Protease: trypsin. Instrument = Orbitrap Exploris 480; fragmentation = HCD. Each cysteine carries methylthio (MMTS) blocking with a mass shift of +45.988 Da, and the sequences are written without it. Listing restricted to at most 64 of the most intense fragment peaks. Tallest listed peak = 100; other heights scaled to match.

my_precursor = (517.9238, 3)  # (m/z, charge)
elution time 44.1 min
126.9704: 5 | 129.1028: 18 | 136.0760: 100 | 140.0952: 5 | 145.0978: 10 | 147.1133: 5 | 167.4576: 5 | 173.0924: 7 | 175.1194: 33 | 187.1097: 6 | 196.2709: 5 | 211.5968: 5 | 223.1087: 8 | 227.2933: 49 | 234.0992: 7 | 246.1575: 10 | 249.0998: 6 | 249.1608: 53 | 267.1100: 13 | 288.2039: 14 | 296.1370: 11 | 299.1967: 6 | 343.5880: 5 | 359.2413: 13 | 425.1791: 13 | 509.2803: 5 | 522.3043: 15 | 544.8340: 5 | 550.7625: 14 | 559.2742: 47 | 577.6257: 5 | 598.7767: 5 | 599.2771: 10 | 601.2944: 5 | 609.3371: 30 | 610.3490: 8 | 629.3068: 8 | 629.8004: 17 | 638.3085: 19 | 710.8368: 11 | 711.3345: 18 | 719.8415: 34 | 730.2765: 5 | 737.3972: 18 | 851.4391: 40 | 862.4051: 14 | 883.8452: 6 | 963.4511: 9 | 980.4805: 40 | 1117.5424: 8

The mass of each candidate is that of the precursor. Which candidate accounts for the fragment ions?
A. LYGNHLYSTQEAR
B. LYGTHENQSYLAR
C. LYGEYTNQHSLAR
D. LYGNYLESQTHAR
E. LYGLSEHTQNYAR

Option B: LYGTHENQSYLAR. Count of matched b and y ions: 4 for A, 12 for B, 5 for C, 4 for D and 4 for E.

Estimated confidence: 0.99
Fragment ions: 136.08 is imm(Y) | 175.12 is y1 | 246.16 is y2 | 249.10 is int HE-H2O | 249.16 is a2 | 267.11 is int HE | 296.14 is int GTH | 359.24 is y3 | 425.18 is int GTHE | 522.30 is y4 | 550.76 is y9-NH3++ | 559.27 is y9++ | 609.34 is y5 | 629.31 is y11-H2O++ | 629.80 is y11-NH3++ | 638.31 is y11++ | 710.84 is y12-H2O++ | 711.33 is y12-NH3++ | 719.84 is y12++ | 737.40 is y6 | 851.44 is y7 | 963.45 is y8-NH3 | 980.48 is y8 | 1117.54 is y9